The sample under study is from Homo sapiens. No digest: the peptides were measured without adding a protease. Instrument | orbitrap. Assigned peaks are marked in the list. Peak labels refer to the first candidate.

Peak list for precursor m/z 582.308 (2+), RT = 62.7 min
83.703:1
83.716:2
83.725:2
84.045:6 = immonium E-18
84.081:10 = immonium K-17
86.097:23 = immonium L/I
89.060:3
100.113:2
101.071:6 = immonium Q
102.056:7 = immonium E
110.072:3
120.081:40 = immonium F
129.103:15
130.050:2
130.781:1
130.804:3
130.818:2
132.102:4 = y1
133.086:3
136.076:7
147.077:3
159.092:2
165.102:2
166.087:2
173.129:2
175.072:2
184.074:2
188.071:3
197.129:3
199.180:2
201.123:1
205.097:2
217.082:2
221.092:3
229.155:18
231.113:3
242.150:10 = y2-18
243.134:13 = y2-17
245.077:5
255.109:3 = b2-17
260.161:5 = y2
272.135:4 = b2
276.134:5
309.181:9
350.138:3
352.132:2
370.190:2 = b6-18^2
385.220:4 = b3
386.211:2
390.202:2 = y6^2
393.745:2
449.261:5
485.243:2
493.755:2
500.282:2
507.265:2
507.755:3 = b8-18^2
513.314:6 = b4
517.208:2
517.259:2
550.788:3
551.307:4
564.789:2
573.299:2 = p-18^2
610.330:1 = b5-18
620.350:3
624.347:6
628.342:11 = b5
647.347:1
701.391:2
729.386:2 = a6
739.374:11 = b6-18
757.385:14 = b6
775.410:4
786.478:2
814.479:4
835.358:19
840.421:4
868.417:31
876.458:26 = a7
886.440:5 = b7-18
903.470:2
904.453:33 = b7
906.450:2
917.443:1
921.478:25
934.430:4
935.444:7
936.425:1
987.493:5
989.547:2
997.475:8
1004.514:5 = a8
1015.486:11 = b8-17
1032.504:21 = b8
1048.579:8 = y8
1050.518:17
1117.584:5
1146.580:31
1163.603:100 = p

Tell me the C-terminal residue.
Leucine or isoleucine (L/I)

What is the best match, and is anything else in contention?
DRIKDEFQL
ID confidence: 99%
Close rivals: none found